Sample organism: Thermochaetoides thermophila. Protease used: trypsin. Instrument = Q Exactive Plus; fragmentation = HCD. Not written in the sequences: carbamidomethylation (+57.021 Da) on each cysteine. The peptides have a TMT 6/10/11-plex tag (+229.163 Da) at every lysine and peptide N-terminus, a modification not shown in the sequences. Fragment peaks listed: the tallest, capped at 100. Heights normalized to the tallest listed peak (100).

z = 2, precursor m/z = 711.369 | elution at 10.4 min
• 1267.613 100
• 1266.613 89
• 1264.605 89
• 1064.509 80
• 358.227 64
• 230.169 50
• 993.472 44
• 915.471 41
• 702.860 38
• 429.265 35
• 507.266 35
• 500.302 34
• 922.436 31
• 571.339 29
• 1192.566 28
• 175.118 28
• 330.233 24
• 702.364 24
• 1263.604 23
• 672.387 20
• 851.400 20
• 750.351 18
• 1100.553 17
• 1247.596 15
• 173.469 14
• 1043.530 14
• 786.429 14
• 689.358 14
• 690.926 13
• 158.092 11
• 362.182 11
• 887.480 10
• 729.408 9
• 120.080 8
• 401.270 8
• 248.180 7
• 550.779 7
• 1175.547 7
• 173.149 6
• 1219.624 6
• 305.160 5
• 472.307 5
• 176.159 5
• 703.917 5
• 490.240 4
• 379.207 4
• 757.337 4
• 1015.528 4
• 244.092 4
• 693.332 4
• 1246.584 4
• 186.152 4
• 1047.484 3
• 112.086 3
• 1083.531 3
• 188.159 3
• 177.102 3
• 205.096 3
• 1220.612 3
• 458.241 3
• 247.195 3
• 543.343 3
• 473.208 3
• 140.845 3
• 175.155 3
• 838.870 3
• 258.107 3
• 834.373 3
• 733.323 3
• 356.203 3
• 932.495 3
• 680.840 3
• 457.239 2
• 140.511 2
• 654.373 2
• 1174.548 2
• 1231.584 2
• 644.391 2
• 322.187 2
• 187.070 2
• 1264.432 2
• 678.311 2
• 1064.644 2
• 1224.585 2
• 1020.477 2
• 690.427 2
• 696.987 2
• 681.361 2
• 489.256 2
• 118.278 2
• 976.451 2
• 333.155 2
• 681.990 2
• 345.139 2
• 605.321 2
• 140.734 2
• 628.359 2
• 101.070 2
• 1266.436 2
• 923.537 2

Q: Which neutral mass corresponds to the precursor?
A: M = (m/z − 1.00728) × 2 = 1420.723 Da.

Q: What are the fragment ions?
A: y11 (1064.509) | b1 (358.227) | tag ion (230.169) | y10 (993.472) | b8 (915.471) | prec-NH3++ (702.860) | b2 (429.265) | y4 (507.266) | b3 (500.302) | y9 (922.436) | b4 (571.339) | y1 (175.118) | a1 (330.233) | prec-H2O++ (702.364) | b5 (672.387) | y8 (851.400) | y7 (750.351) | b10 (1100.553) | b9 (1043.530) | b7 (786.429) | y1-NH3 (158.092) | y3-NH3 (362.182) | a8 (887.480) | b6 (729.408) | immonium F (120.080) | a2 (401.270) | y2-NH3 (305.160) | a3 (472.307) | y4-NH3 (490.240) | y3 (379.207) | a9 (1015.528) | internal-GGE (244.092) | y6 (693.332) | y11-NH3 (1047.484) | immonium R-NH3 (112.086) | b10-NH3 (1083.531) | internal-GF-CO (177.102) | internal-GF (205.096) | a4 (543.343) | internal-EQ (258.107) | y8-NH3 (834.373) | y7-NH3 (733.323) | b5-H2O (654.373) | a5 (644.391) | y2 (322.187) | internal-GE (187.070) | y4-H2O (489.256) | y10-NH3 (976.451) | internal-QGF (333.155) | internal-TGGE (345.139) | immonium Q (101.070)

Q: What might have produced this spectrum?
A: QAAATGGEQGFR, 0.99

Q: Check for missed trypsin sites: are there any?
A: The peptide contains none.